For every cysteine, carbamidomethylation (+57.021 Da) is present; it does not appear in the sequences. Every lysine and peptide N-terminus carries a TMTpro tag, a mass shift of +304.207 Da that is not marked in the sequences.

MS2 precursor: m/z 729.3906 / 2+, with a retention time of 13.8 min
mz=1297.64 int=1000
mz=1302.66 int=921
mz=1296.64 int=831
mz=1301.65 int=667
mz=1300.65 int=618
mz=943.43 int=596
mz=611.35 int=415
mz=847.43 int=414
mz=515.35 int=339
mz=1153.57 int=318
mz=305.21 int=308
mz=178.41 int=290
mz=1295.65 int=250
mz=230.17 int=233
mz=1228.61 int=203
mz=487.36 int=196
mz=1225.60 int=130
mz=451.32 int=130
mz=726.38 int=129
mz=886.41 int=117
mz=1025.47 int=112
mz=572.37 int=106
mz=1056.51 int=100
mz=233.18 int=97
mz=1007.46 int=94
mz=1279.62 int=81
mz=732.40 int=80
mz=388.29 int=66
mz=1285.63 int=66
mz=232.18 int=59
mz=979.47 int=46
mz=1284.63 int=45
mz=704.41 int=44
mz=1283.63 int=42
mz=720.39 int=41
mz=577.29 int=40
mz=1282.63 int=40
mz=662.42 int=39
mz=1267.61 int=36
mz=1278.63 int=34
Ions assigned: 305.21 (intact tag), 451.32 (y1), 487.36 (a2), 515.35 (b2), 572.37 (b3), 611.35 (y2), 704.41 (a4), 720.39 (p-H2O²⁺), 726.38 (y3), 732.40 (b4), 847.43 (b5), 886.41 (y4), 943.43 (y5), 979.47 (a6), 1007.46 (b6), 1056.51 (y6)
Top hit: PIGCDCK
Probability correct: 99%
Mods: only the fixed ones
Molecular formula: C49[13C]14H106N12[15N]4O18S2
Precursor error: +0.2 ppm
Intensity explained: 34%
Measured neutral mass: 1456.767 Da
Stretches of unproven order: none

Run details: Species sampled: Homo sapiens. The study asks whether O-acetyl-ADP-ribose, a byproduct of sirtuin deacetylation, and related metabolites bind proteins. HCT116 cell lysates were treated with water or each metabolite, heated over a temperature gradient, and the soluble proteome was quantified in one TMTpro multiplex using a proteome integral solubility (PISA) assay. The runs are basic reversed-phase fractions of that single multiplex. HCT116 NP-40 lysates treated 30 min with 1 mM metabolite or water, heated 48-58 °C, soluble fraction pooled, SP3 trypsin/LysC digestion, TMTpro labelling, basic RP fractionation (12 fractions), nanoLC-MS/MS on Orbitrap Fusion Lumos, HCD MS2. Cleavage enzyme: trypsin. Fragmentation by HCD; spectra measured on Orbitrap Fusion Lumos.